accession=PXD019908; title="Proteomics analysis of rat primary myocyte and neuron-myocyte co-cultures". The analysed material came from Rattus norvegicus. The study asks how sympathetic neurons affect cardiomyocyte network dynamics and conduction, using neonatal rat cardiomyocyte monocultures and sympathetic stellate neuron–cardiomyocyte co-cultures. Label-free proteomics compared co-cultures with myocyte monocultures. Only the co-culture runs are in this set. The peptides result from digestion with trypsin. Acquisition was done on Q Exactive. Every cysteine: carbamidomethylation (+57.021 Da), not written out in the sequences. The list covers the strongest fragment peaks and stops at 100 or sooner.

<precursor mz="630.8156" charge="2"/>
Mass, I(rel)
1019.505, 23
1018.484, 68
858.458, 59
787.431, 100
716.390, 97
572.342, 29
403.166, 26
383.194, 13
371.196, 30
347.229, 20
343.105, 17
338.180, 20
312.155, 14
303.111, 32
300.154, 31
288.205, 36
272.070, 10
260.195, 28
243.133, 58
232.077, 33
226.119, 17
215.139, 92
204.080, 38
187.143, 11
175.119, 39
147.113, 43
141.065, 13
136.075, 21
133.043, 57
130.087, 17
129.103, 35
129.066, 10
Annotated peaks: y1 +K at 147.113, y2 +L at 260.195, y3 +S at 347.229, y5 +PQ at 572.342, y7 +SG at 716.390, y8 +A at 787.431, y9 +A at 858.458, y10 +C at 1018.484, b2 +LE at 243.133, b3 +C at 403.166, y1-H2O at 129.103, y1-NH3 at 130.087, a2 at 215.139, int(PQ) at 226.119, int(CAA) at 303.111, C(cam) immonium at 133.043
Candidate: LECAASGPQSLK
Assignment confidence: firm, 99%
Monoisotopic mass: 1259.6180 Da
Precursor mass error: -1.1 ppm
Measured neutral mass: 1259.617 Da
Stretches of unproven order: L1-E2, S6-G7, P8-Q9